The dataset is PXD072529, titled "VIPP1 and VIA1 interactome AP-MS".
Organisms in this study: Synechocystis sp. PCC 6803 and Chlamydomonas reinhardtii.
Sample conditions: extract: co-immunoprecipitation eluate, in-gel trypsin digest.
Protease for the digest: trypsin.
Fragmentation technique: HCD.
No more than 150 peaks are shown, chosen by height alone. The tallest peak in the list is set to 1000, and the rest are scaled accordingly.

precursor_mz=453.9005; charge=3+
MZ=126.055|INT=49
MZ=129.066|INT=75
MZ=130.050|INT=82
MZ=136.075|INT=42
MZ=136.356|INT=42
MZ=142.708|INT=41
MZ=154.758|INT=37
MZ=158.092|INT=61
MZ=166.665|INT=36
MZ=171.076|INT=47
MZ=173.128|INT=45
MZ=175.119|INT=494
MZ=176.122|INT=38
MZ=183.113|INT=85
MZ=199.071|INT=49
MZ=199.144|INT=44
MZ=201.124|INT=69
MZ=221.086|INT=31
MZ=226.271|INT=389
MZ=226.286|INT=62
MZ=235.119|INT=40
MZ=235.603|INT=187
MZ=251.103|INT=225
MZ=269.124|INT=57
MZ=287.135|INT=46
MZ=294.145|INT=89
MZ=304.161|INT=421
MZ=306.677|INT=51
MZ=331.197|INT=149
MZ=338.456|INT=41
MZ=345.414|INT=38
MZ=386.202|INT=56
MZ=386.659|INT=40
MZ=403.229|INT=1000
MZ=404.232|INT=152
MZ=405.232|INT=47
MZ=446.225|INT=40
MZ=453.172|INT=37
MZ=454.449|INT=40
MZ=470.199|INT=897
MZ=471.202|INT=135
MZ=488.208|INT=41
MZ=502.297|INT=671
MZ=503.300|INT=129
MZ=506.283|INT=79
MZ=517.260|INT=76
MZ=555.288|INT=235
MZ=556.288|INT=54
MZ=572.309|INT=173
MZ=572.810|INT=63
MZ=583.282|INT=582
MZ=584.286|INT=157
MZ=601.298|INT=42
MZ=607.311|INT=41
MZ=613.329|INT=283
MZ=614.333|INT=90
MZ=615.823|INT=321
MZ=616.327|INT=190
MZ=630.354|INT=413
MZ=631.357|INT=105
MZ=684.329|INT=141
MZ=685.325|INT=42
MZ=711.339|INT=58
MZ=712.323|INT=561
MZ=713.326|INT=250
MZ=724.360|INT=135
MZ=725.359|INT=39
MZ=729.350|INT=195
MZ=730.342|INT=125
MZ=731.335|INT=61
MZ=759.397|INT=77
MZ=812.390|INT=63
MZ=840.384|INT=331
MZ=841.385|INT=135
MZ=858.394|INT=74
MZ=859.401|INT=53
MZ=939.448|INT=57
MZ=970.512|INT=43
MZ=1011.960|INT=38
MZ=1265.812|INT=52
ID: ESDRLEQVVER 0.99
Monoisotopic mass: 1358.6790 Da
Share of listed intensity explained: 73%
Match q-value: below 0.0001
From protein: TROVE domain-containing protein (CHLRE_17g725750v5, A0A2K3CQL0)
Protein positions: 631-641
Measured neutral mass: 1358.680 Da
Stretches of unproven order: D3-R4
Identified fragments:
y1 175.119
y2 304.161
y3 403.229
y4 502.297
y5 630.354
y6 759.397
y9++ 572.309
y10++ 615.823
b4 488.208
b5 601.298
b6 730.342
b7 858.394
y1-NH3 158.092
y2-NH3 287.135
y3-NH3 386.202
y5-NH3 613.329
y5-H2O++ 306.677
y8-NH3++ 506.283
y10-NH3++ 607.311
b2-H2O 199.071
b4-H2O 470.199
b4-H2O++ 235.603
b5-H2O 583.282
b6-H2O 712.323
b7-H2O 840.384
b8-H2O 939.448
int(VV) 199.144
y1 isotope 176.122
y3 isotope 404.232
y3 2nd isotope 405.232
b4-H2O isotope 471.202
y4 isotope 503.300
y9++ isotope 572.810
b5-H2O isotope 584.286
y5-NH3 isotope 614.333
y10++ isotope 616.327
y5 isotope 631.357
b6-H2O isotope 713.326
b7-H2O isotope 841.385
b7 isotope 859.401